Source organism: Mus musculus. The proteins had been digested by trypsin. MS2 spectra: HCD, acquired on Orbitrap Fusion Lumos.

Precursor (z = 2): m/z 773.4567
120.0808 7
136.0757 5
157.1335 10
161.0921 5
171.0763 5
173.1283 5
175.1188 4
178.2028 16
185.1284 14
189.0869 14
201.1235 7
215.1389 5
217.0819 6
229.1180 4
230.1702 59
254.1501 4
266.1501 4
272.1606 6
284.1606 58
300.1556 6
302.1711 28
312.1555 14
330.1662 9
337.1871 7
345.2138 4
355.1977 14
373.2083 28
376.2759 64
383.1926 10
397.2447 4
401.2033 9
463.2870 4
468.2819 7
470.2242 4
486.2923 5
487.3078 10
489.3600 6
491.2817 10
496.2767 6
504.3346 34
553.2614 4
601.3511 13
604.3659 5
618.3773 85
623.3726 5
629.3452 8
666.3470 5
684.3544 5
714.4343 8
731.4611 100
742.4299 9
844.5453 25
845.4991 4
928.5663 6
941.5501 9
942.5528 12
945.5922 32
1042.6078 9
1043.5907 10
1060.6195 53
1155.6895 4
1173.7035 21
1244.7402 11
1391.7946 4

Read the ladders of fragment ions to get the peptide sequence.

At charge 2+, a precursor m/z of 773.4567 gives a neutral mass of 1544.899 Da.

y-ion ladder, read starting at the C-terminus, from H2O plus a proton (19.018):
y1 376.2759: +357.2581 = K(+229.16)
y2 504.3346: +128.0587 = Q
y3 618.3773: +114.0427 = N
y4 731.4611: +113.0838 = L/I
y5 844.5453: +113.0842 = L/I
y6 945.5922: +101.0469 = T
y7 1060.6195: +115.0273 = D
y8 1173.7035: +113.0840 = L/I
y9 1244.7402: +71.0367 = A
From the end of the y ladder to the whole peptide (MH+): 301.17 = a gap, left open

b series | from N-terminus | start H+ (1.007):
b2 189.0869: +188.0796 = perhaps G + M, or S + T (order unknown)
b3 302.1711: +113.0842 = L/I
b4 373.2083: +71.0372 = A
b5 486.2923: +113.0840 = L/I

Putting the steps together: [188.0796]LALDTLLNQK[TMT6plex]. This is not a full sequence. Leu and Ile weigh the same, so both are written L.

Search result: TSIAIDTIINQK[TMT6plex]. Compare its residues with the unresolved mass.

188.0796: TS, 188.080 by calculation
Total: 1544.898 Da calculated, 1544.899 Da from the precursor.

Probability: 99%
Ion assignments: 376.2759 -> y1+ | 504.3346 -> y2+ | 618.3773 -> y3+ | 731.4611 -> y4+ | 844.5453 -> y5+ | 945.5922 -> y6+ | 1060.6195 -> y7+ | 1173.7035 -> y8+ | 1244.7402 -> y9+ | 189.0869 -> b2+ | 302.1711 -> b3+ | 373.2083 -> b4+ | 486.2923 -> b5+ | 487.3078 -> y2-NH3+ | 601.3511 -> y3-NH3+ | 714.4343 -> y4-NH3+ | 928.5663 -> y6-NH3+ | 1042.6078 -> y7-H2O+ | 1043.5907 -> y7-NH3+ | 1155.6895 -> y8-H2O+ | 171.0763 -> b2-H2O+ | 284.1606 -> b3-H2O+ | 355.1977 -> b4-H2O+ | 468.2819 -> b5-H2O+ | 684.3544 -> b7-H2O+ | 161.0921 -> a2+ | 345.2138 -> a4+ | 157.1335 -> int(IA-CO) | 173.1283 -> int(SI-CO) | 185.1284 -> int(IA) | 201.1235 -> int(SI) | 215.1389 -> int(TI) | 217.0819 -> int(DT) | 229.1180 -> int(ID) | 254.1501 -> int(SIA-H2O) | 272.1606 -> int(SIA) | 300.1556 -> int(AID) | 312.1555 -> int(IDT-H2O) | 330.1662 -> int(IDT) | 401.2033 -> int(AIDT) | 230.1702 -> whole tag